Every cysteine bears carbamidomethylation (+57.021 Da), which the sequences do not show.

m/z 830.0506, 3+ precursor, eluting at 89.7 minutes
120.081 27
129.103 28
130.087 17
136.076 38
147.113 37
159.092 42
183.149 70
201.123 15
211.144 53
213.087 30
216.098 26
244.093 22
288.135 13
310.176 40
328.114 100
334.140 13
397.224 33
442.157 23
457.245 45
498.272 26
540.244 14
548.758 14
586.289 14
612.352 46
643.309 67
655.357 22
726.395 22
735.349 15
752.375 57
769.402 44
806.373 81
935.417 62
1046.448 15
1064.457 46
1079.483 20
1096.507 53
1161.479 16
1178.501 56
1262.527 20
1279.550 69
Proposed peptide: PIWTRN[+0.9840]PDDITNEEYGEFYK
Est. probability: 0.60
Other possibilities: PIWTR[+0.9840]NPDDITNEEYGEFYK (prob. 0.40)
The fragments leave the site open.
Observed mass: 2487.130 Da
Peak identities for the leading candidate:
120.08 Imm-F
129.10 y1-H2O
130.09 y1-NH3
136.08 Imm-Y
147.11 y1
159.09 Imm-W
183.15 a2
211.14 b2
213.09 int(N[+0.9840]P)
216.10 int(TN)
244.09 int(NE)
288.14 int(WT)
310.18 y2
328.11 int(N[+0.9840]PD)
334.14 int(GEF)
397.22 b3
457.25 y3
498.27 b4
540.24 b9-NH3^2
548.76 b9^2
586.29 y4
643.31 y5
752.38 b6-NH3
769.40 b6
806.37 y6
935.42 y7
1064.46 y8
1079.48 b9-NH3
1096.51 b9
1161.48 y9-NH3
1178.50 y9
1262.53 y10-NH3
1279.55 y10

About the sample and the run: Origin (species): Homo sapiens. Sample conditions: material: saliva; clinical group: healthy; fraction: 1. Digested with trypsin. How were the ions fragmented? By HCD.